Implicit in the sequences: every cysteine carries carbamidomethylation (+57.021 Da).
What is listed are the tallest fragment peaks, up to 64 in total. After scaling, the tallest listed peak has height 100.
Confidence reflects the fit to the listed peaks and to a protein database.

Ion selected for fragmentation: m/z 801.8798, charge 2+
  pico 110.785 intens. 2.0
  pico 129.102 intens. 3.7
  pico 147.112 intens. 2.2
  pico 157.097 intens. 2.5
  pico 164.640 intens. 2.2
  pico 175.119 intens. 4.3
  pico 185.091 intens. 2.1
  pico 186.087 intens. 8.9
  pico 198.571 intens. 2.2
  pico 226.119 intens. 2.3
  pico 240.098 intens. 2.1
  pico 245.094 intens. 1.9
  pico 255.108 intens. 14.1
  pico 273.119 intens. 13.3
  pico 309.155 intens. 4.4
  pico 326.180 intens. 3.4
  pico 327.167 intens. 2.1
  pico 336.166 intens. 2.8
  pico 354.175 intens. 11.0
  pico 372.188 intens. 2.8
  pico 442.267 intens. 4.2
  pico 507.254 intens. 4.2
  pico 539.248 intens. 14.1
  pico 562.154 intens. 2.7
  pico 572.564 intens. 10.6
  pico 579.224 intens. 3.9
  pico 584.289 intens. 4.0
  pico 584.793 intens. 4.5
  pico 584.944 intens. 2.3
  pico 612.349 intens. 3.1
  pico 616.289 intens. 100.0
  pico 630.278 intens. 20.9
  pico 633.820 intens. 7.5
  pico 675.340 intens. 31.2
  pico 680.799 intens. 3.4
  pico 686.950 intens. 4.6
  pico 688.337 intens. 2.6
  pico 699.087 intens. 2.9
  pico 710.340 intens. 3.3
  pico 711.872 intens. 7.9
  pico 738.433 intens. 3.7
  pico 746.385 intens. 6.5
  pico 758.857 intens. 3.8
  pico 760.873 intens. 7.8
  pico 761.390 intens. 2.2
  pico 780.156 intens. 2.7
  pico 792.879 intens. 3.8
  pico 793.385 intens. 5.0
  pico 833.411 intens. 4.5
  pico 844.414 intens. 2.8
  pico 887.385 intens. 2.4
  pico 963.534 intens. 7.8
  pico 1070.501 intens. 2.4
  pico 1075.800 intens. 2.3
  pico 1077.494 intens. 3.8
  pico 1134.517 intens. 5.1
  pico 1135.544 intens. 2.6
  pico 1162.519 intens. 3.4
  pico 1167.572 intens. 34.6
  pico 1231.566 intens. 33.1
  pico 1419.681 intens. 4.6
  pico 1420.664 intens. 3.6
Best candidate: QGSVPGPM(+15.99)SAPASGSTR (almost certain, 99%)
Matched intensity: 66%
Bonds covered: 10 of 16
Stretches of unproven order: Q1-G2, P7-M8, P11-A12, S13-T16
Fragment assignments:
* 175.119 = y1
* 186.087 = b2
* 245.094 = internal-PM(+15.99)
* 255.108 = b3-H2O
* 273.119 = b3
* 327.167 = internal-SAPA
* 354.175 = b4-H2O
* 372.188 = b4
* 507.254 = y5
* 539.248 = y11(2+)
* 584.289 = y13-CH4SO(2+)
* 584.793 = y13-CH4SO(2+) 13C
* 616.289 = y13(2+)
* 675.340 = y7
* 746.385 = y8
* 792.879 = precursor-H2O(2+)
* 793.385 = b9-CH4SO
* 833.411 = y9
* 1077.494 = y11
* 1134.517 = y12
* 1167.572 = y13-CH4SO
* 1231.566 = y13

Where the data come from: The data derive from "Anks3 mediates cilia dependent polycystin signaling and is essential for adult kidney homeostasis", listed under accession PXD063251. The sample material stems from Mus musculus. Recorded for this sample: strain: Pkd1 flox/flox; Pax8rtTA; TetOCre; material: primary kidney cell culture; extract: anti-Anks3 immunoprecipitate, 75 kDa gel band. Protein cleavage by trypsin. Mass spectrometer: Q Exactive Plus.